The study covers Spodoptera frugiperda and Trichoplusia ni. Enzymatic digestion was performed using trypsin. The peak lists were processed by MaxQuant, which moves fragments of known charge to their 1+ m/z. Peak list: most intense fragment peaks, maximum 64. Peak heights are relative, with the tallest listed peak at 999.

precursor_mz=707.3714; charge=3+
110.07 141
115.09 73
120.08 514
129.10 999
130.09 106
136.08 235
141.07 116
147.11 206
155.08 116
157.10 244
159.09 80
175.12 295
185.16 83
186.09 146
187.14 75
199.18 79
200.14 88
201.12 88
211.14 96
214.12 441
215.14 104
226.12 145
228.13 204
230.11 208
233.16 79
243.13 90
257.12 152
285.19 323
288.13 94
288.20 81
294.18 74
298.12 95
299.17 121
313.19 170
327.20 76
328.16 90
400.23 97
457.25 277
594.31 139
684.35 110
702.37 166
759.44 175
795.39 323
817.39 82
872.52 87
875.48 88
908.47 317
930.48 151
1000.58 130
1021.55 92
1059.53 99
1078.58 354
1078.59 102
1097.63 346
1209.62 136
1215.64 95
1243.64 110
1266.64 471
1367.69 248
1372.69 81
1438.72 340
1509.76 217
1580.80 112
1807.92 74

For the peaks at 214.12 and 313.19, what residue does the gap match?
The gap equals 99.07 and corresponds to valine (V), which has a residue mass of 99.07.

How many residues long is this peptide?
A total of 22 residues.

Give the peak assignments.
175.12 -> y1, 400.23 -> y3, 457.25 -> y4, 594.31 -> y5, 795.39 -> y7, 908.47 -> y8, 1021.55 -> y9, 1078.58 -> y10, 1209.62 -> y11, 1266.64 -> y12, 1367.69 -> y13, 684.35 -> y13++, 1438.72 -> y14, 1509.76 -> y15, 1580.80 -> y16, 1807.92 -> y18, 157.10 -> b2, 214.12 -> b3, 313.19 -> b4, 129.10 -> a2, 285.19 -> a4, 155.08 -> internal-GP, 186.09 -> internal-NA, 200.14 -> internal-IN-CO, 201.12 -> internal-LS, 226.12 -> internal-PQ, 228.13 -> internal-IN, 230.11 -> internal-ATG, 257.12 -> internal-NAA, 299.17 -> internal-INA, 327.20 -> internal-VIN, 328.16 -> internal-NAAA, 110.07 -> immonium H

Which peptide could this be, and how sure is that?
1. GVGVINAAATGMGLLSNHGPQR - 0.99